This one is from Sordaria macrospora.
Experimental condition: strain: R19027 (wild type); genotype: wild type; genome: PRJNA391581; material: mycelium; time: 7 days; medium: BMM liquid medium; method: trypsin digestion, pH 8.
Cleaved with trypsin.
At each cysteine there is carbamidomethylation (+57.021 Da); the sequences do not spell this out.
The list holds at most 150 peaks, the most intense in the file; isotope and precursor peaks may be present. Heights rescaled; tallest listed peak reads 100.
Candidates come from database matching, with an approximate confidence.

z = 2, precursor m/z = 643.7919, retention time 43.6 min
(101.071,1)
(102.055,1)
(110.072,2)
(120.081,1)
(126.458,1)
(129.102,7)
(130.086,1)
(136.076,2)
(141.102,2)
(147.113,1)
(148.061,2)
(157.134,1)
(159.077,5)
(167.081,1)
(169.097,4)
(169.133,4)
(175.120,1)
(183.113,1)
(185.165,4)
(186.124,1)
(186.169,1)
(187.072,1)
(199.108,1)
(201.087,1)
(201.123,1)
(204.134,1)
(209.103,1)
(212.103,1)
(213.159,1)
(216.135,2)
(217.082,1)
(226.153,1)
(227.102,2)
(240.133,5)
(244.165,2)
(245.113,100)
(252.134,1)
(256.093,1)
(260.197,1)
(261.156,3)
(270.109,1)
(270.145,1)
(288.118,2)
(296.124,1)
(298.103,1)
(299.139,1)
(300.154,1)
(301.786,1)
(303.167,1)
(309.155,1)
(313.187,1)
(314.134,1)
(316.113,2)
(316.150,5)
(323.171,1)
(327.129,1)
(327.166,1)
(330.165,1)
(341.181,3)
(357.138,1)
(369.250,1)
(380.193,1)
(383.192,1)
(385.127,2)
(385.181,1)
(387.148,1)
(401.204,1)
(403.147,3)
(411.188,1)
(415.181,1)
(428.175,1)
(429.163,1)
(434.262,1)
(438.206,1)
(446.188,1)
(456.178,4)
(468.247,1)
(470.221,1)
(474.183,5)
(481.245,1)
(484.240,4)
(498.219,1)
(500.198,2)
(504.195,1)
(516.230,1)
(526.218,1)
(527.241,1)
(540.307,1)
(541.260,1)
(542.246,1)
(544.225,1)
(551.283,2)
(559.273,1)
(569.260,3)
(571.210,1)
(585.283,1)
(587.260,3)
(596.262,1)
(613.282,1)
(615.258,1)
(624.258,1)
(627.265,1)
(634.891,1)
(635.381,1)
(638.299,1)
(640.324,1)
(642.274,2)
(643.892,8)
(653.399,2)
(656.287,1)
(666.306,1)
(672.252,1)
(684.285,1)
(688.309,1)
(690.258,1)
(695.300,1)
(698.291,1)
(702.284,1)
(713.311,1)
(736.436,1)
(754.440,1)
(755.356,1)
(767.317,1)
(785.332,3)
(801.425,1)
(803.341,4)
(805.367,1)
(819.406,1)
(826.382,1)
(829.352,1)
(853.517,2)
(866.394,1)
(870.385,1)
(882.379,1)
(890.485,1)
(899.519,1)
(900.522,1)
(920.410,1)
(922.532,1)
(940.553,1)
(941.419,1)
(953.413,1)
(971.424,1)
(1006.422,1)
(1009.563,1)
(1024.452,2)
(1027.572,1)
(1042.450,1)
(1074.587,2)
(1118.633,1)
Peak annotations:
- y1 +E, 148.061
- y2 +P, 245.113
- y3 +A, 316.150
- y5 +PA, 484.240
- y6 +T, 585.283
- b2 +SA, 159.077
- b3 +E, 288.118
- b4 +D, 403.147
- b5 +A, 474.183
- b6 +L, 587.260
- b7 +D, 702.284
- b8 +T, 803.341
- b10 +PA, 971.424
- y2-H2O, 227.102
- b3-H2O, 270.109
- b5-H2O, 456.178
- b6-H2O, 569.260
- b7-H2O, 684.285
- b8-H2O, 785.332
- b9-H2O, 882.379
- b10-H2O, 953.413
- b11-H2O, 1024.452
- a5, 446.188
- a6, 559.273
- int PA-CO, 141.102
- int PA, 169.097
- int DA, 187.072
- int TP, 199.108
- int AE, 201.087
- int DT, 217.082
- int PAA, 240.133
- int TPA-H2O, 252.134
- int TPA, 270.145
- int DTP-H2O, 296.124
- int AED-H2O, 298.103
- int DAL, 300.154
- int DTP, 314.134
- int AED, 316.113
- int LDT, 330.165
- int TPAA, 341.181
- int AEDA, 387.148
- int ALDT, 401.204
- int DALD, 415.181
- E immonium, 102.055
Plausible peptides:
#1 SAEDALDTPAAPE, probability 99%
Modified residues: none | Formula: C53H83N13O24 | Explained intensity: 64% | Bond coverage: 10 of 12 | Taxon: Sordaria macrospora | Specificity: one end was not made by the enzyme | Order not fixed by the main ion series: S1-A2, P9-A10